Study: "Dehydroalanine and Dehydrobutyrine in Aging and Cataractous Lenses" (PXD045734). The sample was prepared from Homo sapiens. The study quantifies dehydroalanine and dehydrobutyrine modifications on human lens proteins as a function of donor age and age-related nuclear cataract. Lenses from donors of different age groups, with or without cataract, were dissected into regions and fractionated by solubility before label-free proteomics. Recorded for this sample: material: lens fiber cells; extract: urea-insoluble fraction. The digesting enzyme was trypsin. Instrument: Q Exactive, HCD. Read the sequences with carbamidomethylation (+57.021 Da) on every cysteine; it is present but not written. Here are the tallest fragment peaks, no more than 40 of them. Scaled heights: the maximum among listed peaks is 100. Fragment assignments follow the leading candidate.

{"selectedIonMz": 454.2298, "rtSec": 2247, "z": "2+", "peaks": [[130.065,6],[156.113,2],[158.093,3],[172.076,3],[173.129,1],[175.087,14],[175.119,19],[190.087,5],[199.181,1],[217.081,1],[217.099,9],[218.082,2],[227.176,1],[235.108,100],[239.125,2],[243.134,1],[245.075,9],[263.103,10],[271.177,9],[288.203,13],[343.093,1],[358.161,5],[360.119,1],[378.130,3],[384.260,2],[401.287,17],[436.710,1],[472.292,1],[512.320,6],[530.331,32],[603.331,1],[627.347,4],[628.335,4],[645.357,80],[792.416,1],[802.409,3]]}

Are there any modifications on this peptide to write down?
Yes, as follows: deamidation on N1.

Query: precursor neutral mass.
The value is 906.445 Da, the product of (m/z − 1.00728) and 2.

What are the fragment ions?
ion	m/z
y1-NH3	158.093
y1	175.119
internal-IL-CO	199.181
internal-IL	227.176
a2	235.108
internal-EI	243.134
b2	263.103
y2-NH3	271.177
y2	288.203
internal-DEI	358.161
b3-H2O	360.119
b3	378.130
y3-NH3	384.260
y3	401.287
y4-H2O	512.320
y4	530.331
y5-H2O	627.347
y5-NH3	628.335
y5	645.357

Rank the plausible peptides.
N(deam)FDEILR (prob. 99%)

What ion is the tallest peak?
The peak at m/z 235.108 comes from a2, that is, the first 2 residues (NF), charge 1+, minus CO.

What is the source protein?
Peroxiredoxin-6 (PRDX6, P30041), residues 156 to 162.

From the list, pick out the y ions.
y1, y2, y3, y4 and y5.